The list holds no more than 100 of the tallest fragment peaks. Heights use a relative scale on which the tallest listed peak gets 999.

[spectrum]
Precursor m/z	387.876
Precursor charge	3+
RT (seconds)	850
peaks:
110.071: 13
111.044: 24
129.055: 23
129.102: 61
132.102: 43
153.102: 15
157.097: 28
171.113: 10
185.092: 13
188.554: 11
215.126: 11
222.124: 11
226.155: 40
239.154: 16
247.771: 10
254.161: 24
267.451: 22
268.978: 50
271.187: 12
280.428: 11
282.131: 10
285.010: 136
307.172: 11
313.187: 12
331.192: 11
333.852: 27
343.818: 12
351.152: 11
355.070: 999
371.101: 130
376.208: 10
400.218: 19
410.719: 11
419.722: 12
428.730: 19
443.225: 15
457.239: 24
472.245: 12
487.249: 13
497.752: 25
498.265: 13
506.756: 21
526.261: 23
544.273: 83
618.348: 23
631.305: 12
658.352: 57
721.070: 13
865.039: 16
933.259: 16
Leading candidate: SPKSGSPKSSSL
Match probability: 99%
Other candidates: -
Formula: C48H84N14O19; Monoisotopic mass: 1160.6037 Da; Cleavages seen: 8 of 11; Neutral mass: 1160.606 Da
Ions assigned:
132.102 y1+
157.097 b3++
185.092 b2+
313.187 b3+
376.208 b8-H2O++
400.218 b4+
419.722 b9-H2O++
428.730 b9++
457.239 b5+
472.245 b10++
506.756 b11-H2O++
526.261 b6-H2O+
544.273 b6+
618.348 y6+

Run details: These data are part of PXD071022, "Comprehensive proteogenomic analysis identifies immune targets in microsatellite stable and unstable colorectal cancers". The sample material stems from Homo sapiens. The sample: material: primary tumor tissue (colon); clinical group: colorectal adenocarcinoma; extract: HLA class I peptides (W6/32 immunoprecipitation). Was there a digestion step? No, the peptides were measured without protease treatment. Acquired on Orbitrap Ascend.